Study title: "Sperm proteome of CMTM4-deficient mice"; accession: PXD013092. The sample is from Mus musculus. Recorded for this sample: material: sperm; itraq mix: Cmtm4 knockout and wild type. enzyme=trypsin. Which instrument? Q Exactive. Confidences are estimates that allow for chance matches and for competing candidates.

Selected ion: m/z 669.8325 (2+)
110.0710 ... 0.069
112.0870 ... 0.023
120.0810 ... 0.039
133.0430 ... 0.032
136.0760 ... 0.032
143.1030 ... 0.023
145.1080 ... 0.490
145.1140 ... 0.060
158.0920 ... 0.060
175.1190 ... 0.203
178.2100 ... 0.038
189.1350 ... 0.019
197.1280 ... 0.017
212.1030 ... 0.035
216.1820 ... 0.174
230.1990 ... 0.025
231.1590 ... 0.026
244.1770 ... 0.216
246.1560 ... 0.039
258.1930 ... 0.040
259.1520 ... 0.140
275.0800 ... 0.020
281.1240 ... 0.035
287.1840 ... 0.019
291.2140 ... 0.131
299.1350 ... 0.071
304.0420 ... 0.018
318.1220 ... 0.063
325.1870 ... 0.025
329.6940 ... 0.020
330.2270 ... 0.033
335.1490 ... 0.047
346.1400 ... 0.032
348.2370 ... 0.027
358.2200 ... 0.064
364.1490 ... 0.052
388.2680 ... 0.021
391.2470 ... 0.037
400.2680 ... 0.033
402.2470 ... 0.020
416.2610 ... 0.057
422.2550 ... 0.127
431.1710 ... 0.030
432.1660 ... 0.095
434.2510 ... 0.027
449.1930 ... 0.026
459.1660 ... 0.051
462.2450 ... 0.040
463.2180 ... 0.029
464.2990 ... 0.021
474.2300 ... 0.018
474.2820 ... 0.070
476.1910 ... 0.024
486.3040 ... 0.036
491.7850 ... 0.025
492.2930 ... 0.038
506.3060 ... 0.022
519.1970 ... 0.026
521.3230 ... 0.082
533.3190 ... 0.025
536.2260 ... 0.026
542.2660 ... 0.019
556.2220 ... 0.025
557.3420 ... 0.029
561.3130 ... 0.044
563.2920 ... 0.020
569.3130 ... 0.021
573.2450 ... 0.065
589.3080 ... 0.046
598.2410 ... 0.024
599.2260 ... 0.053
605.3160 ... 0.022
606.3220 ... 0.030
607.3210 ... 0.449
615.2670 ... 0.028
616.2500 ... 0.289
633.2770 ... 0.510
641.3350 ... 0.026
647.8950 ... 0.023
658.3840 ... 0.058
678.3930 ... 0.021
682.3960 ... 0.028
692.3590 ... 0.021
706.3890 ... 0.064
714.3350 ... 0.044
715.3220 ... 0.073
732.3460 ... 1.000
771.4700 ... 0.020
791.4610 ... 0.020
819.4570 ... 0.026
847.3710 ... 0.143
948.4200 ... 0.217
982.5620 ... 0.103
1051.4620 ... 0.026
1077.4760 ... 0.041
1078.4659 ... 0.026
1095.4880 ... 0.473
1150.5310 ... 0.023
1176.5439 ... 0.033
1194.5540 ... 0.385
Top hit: [iTRAQ4plex]-VFTDVPSNC[Carbamidomethyl]R (firm, 99%)
PTMs: an iTRAQ 4-plex tag on the N-terminus and carbamidomethylation on C9
Formula: C54[13C]3H91N16[15N]O18S
Theoretical neutral mass: 1337.6520 Da
Precursor mass error: -1.1 ppm
Matched intensity: 67%
Backbone bonds with an ion: 9 of 9
Protein: Calpain-5 (Capn5, O08688)
Position in protein: 487-496
Protein's organism: Mus musculus
Neutral mass: 1337.650 Da
Residues the ladder does not order: none
Marked peaks: 112.0870 [immonium R-NH3]; 120.0810 [immonium F]; 133.0430 [immonium C(cam)]; 145.1080 [whole tag]; 158.0920 [y1-NH3]; 175.1190 [y1]; 197.1280 [VP internal]; 216.1820 [a1]; 244.1770 [b1]; 275.0800 [NC[Carbamidomethyl] internal]; 281.1240 [PSN-H2O internal]; 299.1350 [PSN internal]; 318.1220 [y2-NH3]; 335.1490 [y2]; 346.1400 [FTD-H2O internal]; 364.1490 [FTD internal]; 391.2470 [b2]; 432.1660 [y3-NH3]; 449.1930 [y3]; 459.1660 [PSNC[Carbamidomethyl] internal]; 463.2180 [FTDV internal]; 464.2990 [a3]; 474.2820 [b3-H2O]; 492.2930 [b3]; 519.1970 [y4-NH3]; 536.2260 [y4]; 589.3080 [b4-H2O]; 607.3210 [b4]; 615.2670 [y5-H2O]; 616.2500 [y5-NH3]; 633.2770 [y5]; 678.3930 [a5]; 706.3890 [b5]; 714.3350 [y6-H2O]; 715.3220 [y6-NH3]; 732.3460 [y6]; 847.3710 [y7]; 948.4200 [y8]; 1077.4760 [y9-H2O]; 1078.4659 [y9-NH3]; 1095.4880 [y9]